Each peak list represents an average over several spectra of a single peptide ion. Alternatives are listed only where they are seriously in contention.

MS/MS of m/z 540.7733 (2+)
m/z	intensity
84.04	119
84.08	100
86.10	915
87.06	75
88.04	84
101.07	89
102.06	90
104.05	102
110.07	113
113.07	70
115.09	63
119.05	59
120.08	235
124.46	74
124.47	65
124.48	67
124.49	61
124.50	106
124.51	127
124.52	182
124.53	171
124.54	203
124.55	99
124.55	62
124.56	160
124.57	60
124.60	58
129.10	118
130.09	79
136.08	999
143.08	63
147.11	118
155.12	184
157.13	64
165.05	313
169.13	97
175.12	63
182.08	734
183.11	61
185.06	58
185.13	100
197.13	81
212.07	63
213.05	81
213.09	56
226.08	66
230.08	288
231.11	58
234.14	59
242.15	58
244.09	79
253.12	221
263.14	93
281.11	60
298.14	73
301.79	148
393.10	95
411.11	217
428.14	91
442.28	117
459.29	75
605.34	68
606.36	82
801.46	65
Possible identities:
#1 LAAQEMLAAY (90%)
PTMs: none; Elemental formula: C48H77N11O15S; Theoretical neutral mass: 1079.5321 Da; Explained intensity: 38%; Protein: Protein/nucleic acid deglycase 1 (hchA, P31658); Species: Escherichia coli; Order not shown by the fragments: L1-A2, A3-A8
Peaks accounted for: 182.08 y1; 253.12 y2; 185.13 b2; 157.13 a2; 84.04 imm E-H2O; 86.10 imm L/I; 101.07 imm Q; 102.06 imm E; 104.05 imm M; 136.08 imm Y

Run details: In terms of species, the sample is from Escherichia coli. Which fragmentation method? HCD.